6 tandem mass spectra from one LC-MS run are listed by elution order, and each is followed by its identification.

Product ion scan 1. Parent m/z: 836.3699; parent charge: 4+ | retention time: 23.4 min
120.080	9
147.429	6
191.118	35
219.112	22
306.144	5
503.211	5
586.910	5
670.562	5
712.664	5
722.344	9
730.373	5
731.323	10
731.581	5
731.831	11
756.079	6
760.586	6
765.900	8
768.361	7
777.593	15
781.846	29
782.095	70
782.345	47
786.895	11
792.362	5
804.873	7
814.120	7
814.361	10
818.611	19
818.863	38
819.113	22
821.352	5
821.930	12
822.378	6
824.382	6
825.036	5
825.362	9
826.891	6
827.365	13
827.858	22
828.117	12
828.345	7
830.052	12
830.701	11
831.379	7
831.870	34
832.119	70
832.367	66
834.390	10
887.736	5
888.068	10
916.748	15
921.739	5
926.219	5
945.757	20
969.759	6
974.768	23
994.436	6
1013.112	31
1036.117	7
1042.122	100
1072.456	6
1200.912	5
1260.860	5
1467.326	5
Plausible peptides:
#1 AFSDSSSC[Carbamidomethyl]AQHQRLHTGQRPYQC[Carbamidomethyl]FEC[Carbamidomethyl]GK (very likely, 90%)
Precursor mass error: -0.2 ppm
Order not fixed by the main ion series: A9-H11, Q12-K28
Explained peaks:
722.34 y17+++
834.39 y20+++ +AQH
887.74 y21+++ +C[Carbamidomethyl]
916.75 y22+++ +S
945.76 y23+++ +S
974.77 y24+++ +S
1013.11 y25+++ +D
1042.12 y26+++ +S
781.85 y26++++
818.61 y27++++ +F
219.11 b2 +AF
306.14 b3 +S
191.12 a2
831.87 precursor-H2O++++
832.12 precursor-NH3++++
120.08 F immonium
782.10 y26++++ isotope
782.35 y26++++ 2nd isotope
818.86 y27++++ isotope
819.11 y27++++ 2nd isotope
832.37 precursor-NH3++++ isotope
888.07 y21+++ isotope

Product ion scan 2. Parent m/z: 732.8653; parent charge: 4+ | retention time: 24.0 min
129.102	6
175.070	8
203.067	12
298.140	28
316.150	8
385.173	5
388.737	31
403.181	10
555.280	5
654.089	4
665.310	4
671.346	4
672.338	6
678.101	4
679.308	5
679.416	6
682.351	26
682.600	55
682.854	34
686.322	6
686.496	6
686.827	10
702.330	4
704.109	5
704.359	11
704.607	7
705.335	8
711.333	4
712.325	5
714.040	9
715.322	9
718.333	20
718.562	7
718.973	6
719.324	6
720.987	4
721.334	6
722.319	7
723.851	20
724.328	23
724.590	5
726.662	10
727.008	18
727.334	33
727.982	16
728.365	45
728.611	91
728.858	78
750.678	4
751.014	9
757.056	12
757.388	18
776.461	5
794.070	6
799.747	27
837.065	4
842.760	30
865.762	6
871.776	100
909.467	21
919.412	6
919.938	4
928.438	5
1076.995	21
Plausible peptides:
#1 DSLSEQEESSSSRSPHSPPKPPPVPAAK (very likely, 90%)
Precursor mass error: +2.0 ppm
Order not fixed by the main ion series: E8-K20, P22-K28
Explained peaks:
679.42 y7
776.46 y8 +P
388.74 y8++
714.04 y21+++
757.06 y22+++ +E
799.75 y23+++ +Q
842.76 y24+++ +E
871.78 y25+++ +S
909.47 y26+++ +L
682.35 y26++++
704.11 y27++++ +S
203.07 b2 +DS
316.15 b3 +L
403.18 b4 +S
1077.00 b20++
718.33 b20+++
750.68 b21+++ +P
129.10 y1-H2O
298.14 b3-H2O
385.17 b4-H2O
175.07 a2
728.37 precursor-H2O++++
728.61 precursor-NH3++++
682.60 y26++++ isotope
682.85 y26++++ 2nd isotope
704.36 y27++++ isotope
704.61 y27++++ 2nd isotope
728.86 precursor-NH3++++ isotope
751.01 b21+++ isotope
757.39 y22+++ isotope

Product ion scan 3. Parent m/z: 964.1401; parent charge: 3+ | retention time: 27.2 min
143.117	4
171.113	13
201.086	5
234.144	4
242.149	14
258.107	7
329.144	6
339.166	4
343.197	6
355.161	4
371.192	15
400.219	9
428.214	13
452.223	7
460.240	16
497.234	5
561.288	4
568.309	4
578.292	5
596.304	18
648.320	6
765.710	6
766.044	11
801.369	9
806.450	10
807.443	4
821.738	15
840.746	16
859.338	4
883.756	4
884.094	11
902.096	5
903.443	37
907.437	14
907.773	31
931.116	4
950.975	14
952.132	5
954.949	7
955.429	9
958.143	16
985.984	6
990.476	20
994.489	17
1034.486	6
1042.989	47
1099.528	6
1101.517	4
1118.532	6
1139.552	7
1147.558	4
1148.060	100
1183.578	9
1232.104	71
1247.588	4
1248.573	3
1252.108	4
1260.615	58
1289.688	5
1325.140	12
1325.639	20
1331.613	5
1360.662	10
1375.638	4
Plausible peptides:
#1 VAAEGPAPLPTREPEQEQSPGTSTPESK (near certain, 99%)
Precursor mass error: -0.3 ppm
Order not fixed by the main ion series: P10-E13, P14-E15, Q16-E17, P20-T22, P25-E26, S27-K28
Explained peaks:
234.14 y2 +SK
460.24 y4 +PE
561.29 y5 +T
648.32 y6 +S
903.44 y9 +PGT
452.22 y9++
990.48 y10 +S
1118.53 y11 +Q
1375.64 y13 +QE
801.37 y15++ +PE
1042.99 y19++
1099.53 y20++ +L
1148.06 y21++ +P
1183.58 y22++ +A
1232.10 y23++ +P
1260.62 y24++ +G
1325.14 y25++ +E
883.76 y25+++
1360.66 y26++ +A
907.44 y26+++
931.12 y27+++ +A
171.11 b2 +VA
242.15 b3 +A
371.19 b4 +E
428.21 b5 +G
596.30 b7 +PA
1289.69 b13
950.98 b18++
994.49 b19++ +S
1139.55 y21-NH3++
1252.11 y24-NH3++
578.29 b7-H2O
985.98 b19-NH3++
143.12 a2
343.20 a4
400.22 a5
568.31 a7
958.14 precursor-H2O+++
201.09 internal AE
258.11 internal EQ
329.14 internal AAEG
355.16 internal PEQ
884.09 y25+++ isotope
907.77 y26+++ isotope
1325.64 y25++ isotope

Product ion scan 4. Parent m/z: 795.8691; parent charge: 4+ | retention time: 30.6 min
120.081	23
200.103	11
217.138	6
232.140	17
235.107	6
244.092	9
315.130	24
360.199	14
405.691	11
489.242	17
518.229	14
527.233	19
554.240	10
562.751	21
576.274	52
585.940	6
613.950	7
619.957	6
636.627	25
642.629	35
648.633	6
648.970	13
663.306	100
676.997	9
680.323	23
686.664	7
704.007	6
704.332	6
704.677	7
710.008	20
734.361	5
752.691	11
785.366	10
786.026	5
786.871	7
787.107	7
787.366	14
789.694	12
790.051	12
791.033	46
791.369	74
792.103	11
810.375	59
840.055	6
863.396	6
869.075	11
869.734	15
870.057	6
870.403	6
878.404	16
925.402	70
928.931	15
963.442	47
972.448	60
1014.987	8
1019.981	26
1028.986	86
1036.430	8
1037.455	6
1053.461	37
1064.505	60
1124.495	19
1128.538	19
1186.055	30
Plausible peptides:
#1 MLSNC[Carbamidomethyl]RQNTLGHNTQTSIAQDFSSEQGR (very likely, 90%)
Precursor mass error: +0.0 ppm
Order not fixed by the main ion series: M1-Q15, G27-R28
Explained peaks:
232.14 y2 +GR
360.20 y3 +Q
489.24 y4 +E
576.27 y5 +S
663.31 y6 +S
810.38 y7 +F
405.69 y7++
925.40 y8 +D
1053.46 y9 +Q
527.23 y9++
1124.50 y10 +A
562.75 y10++
878.40 b15++
585.94 b15+++
928.93 b16++ +T
972.45 b17++ +S
648.63 b17+++
1028.99 b18++ +I
1064.51 b19++ +A
710.01 b19+++
1128.54 b20++ +Q
752.69 b20+++
1186.06 b21++ +D
791.03 b21+++
840.06 b22+++ +F
869.08 b23+++ +S
1036.43 y9-NH3
518.23 y9-H2O++
554.24 y10-NH3++
704.33 y13-H2O++
963.44 b17-H2O++
1019.98 b18-H2O++
217.14 a2
791.37 precursor-H2O++++
200.10 internal AQ
235.11 internal FS
244.09 internal QD
315.13 internal AQD
120.08 F immonium
648.97 b17+++ isotope

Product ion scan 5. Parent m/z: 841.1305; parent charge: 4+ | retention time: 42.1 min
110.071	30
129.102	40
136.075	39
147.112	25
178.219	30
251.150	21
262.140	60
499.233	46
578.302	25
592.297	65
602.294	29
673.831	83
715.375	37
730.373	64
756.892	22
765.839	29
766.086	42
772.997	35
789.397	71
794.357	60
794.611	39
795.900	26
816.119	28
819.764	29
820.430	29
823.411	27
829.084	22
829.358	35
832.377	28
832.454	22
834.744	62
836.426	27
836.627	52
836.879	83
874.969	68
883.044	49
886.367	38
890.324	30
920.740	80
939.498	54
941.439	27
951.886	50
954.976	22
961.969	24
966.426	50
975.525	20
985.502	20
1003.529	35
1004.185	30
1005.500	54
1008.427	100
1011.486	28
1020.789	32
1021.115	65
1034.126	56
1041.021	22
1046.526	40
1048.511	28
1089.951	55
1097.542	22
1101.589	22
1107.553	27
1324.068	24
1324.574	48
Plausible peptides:
#1 TSIYHLPSFHYLMDSEAQEDTREAYDDK (very likely, 90%)
Precursor mass error: +1.4 ppm
Order not fixed by the main ion series: T1-I3, P7-F9, D14-D20, T21-A24, Y25-D26
Explained peaks:
147.11 y1 +K
262.14 y2 +D
499.23 y8++
886.37 y15++
951.89 y16++ +M
1008.43 y17++ +L
1089.95 y18++ +Y
1324.07 y22++
883.04 y22+++
920.74 y23+++ +L
966.43 y24+++ +H
1020.79 y25+++ +Y
765.84 y25++++
602.29 b5
715.38 b6 +L
1046.53 b9 +PSF
592.30 b10++ +H
673.83 b11++ +Y
730.37 b12++ +L
795.90 b13++ +M
941.44 b24+++
1034.13 b26+++ +YD
129.10 y1-H2O
836.63 precursor-H2O++++
836.88 precursor-NH3++++
251.15 internal HL
110.07 H immonium
136.08 Y immonium
766.09 y25++++ isotope
1021.12 y25+++ isotope
1324.57 y22++ isotope

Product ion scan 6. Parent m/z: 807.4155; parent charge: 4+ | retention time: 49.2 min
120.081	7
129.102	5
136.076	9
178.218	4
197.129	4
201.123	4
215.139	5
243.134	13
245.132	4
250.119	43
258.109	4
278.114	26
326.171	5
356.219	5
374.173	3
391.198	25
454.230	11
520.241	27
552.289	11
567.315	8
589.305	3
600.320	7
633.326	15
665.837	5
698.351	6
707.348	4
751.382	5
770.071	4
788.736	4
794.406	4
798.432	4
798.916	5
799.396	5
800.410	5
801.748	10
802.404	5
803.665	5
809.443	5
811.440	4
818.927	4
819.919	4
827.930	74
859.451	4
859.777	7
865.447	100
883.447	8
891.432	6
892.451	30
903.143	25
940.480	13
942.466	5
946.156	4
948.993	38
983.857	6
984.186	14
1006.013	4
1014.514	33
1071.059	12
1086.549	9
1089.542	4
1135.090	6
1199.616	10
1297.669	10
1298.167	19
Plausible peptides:
#1 NYLEIPVEQLMLEPNLSVHSQKSTQNSK (very likely, 90%)
Precursor mass error: -0.3 ppm
Order not fixed by the main ion series: N1-Y2, P6-E8, P14-L16, S17-K28
Explained peaks:
665.84 y12++
827.93 y15++ +PNL
552.29 y15+++
892.45 y16++ +E
948.99 y17++ +L
1014.51 y18++ +M
1071.06 y19++ +L
1135.09 y20++ +Q
1297.67 y23++ +PVE
865.45 y23+++
903.14 y24+++ +I
946.16 y25+++ +E
983.86 y26+++ +L
278.11 b2 +NY
391.20 b3 +L
520.24 b4 +E
633.33 b5 +I
1086.55 b9
129.10 y1-H2O
818.93 y15-H2O++
883.45 y16-H2O++
374.17 b3-NH3
811.44 b7-H2O
940.48 b8-H2O
250.12 a2
197.13 internal PV
201.12 internal LS
215.14 internal LE-CO
243.13 internal LE
245.13 internal LM
258.11 internal EQ
326.17 internal PVE
356.22 internal LEI
454.23 internal PVEQ
567.32 internal PVEQL
698.35 internal PVEQLM
136.08 Y immonium
984.19 y26+++ isotope
1298.17 y23++ isotope

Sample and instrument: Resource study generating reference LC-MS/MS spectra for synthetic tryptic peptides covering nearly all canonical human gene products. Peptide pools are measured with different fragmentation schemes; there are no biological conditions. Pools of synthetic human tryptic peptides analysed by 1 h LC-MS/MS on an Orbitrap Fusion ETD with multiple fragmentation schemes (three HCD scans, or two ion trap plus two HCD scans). Conditions of this sample: run type: standard. Fragmented by HCD. Sample: chemically synthesised peptides.